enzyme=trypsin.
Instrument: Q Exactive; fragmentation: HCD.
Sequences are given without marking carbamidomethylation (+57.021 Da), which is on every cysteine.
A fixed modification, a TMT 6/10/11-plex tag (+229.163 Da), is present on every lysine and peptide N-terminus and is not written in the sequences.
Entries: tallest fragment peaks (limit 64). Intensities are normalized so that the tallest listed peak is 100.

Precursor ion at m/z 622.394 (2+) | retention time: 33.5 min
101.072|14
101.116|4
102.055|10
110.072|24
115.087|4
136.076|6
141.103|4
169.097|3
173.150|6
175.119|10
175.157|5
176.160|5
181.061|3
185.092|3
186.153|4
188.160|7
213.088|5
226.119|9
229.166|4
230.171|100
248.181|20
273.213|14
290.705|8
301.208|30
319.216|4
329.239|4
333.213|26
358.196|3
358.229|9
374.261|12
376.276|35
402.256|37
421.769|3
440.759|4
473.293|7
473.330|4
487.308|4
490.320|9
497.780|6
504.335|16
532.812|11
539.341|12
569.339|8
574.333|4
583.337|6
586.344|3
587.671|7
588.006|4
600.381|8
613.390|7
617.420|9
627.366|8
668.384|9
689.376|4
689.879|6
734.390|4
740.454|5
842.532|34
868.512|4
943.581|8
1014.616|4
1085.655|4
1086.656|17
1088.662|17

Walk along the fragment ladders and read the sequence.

Given a precursor m/z of 622.394 and a charge of 2+, the neutral mass equals 1242.773 Da.

Starting from water plus a proton (19.018), the y series reads from the C-terminus:
y1 376.276: +357.258 = K(+229.16)
y2 504.335: +128.059 = Q
y3 617.420: +113.085 = L/I
y5 842.532: +225.112 = a gap (could be P + Q, in either order)
y6 943.581: +101.049 = T
The last y ion falls 300.20 short of MH+, which corresponds to A with the terminal +229.16

In the b series, reading runs from the N-terminus and begins at a proton (1.007):
b1 301.208: +300.201 = A with the terminal +229.16
b2 402.256: +101.048 = T
b4 627.366: +225.110 = a gap (could be P + Q, in either order)
b5 740.454: +113.088 = L/I
b6 868.512: +128.058 = Q
Beyond the last b ion, up to the whole peptide (MH+, less water): 357.26 = K(+229.16)

Together the steps give AT<225.110>LQK, with each open stretch written as its mass. L is written for L/I.

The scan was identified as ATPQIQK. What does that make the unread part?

PQ accounts for the 225.110 gap (calc. 225.111).
Peptide mass: 1242.770 Da (calculated).

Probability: 0.95
Assignments:
376.276 → y1
504.335 → y2
617.420 → y3
842.532 → y5
421.769 → y5(2+)
943.581 → y6
301.208 → b1
402.256 → b2
627.366 → b4
740.454 → b5
868.512 → b6
487.308 → y2-NH3
273.213 → a1
374.261 → a2
613.390 → parent-H2O(2+)
101.072 → Q immonium
230.171 → cleaved tag